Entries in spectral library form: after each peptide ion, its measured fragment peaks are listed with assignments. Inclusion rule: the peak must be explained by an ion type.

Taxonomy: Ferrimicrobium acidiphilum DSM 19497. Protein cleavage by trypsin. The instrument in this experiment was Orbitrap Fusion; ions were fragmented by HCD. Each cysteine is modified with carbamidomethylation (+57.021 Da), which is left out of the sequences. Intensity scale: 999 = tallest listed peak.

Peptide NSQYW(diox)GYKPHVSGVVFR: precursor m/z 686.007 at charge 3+
174.088;70 <a2>
202.083;108 <b2>
312.129;92 <b3-H2O>
330.142;147 <b3>
499.284;265 <y9 2+>
563.329;92 <y10 2+>
647.995;270 <y16 3+>
664.380;398 <y6>
673.376;259 <y12 2+>
680.007;177 <prec-H2O 3+>
680.337;497 <prec-NH3 3+>
763.448;168 <y7>
773.899;175 <y13-NH3 2+>
782.411;394 <y13 2+>
854.938;110 <y14-H2O 2+>
863.943;999 <y14 2+>
919.462;261 <y15-NH3 2+>
927.971;313 <y15 2+>
971.483;141 <y16 2+>
997.560;569 <y9>
Est. probability: 0.90

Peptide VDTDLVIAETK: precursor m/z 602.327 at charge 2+
187.107;252 <a2>
215.103;747 <b2>
377.204;270 <y3>
448.238;528 <y4>
544.269;299 <b5>
561.329;878 <y5>
660.394;698 <y6>
773.480;485 <y7>
888.497;510 <y8>
989.557;999 <y9>
1104.583;701 <y10>
Est. probability: 0.99

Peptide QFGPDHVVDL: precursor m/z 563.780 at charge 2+
132.101;280 <y1>
215.103;151 <int(VD)>
229.118;107 <y2-H2O>
247.129;664 <y2>
248.139;352 <a2>
259.107;194 <b2-NH3>
276.134;133 <b2>
332.646;324 <b6-H2O 2+>
382.180;647 <b7-H2O 2+>
391.185;113 <b7 2+>
431.714;355 <b8-H2O 2+>
489.228;689 <b9-H2O 2+>
498.234;126 <b9 2+>
527.228;125 <b5-H2O>
554.776;999 <prec-H2O 2+>
582.325;88 <y5>
664.286;352 <b6-H2O>
665.274;330 <b6-NH3>
682.293;89 <b6>
763.356;226 <b7-H2O>
764.339;706 <b7-NH3>
781.361;116 <b7>
794.406;99 <y7>
851.426;510 <y8>
863.406;717 <b8-NH3>
880.433;124 <b8>
978.432;732 <b9-NH3>
998.495;131 <y9>
Est. probability: 0.99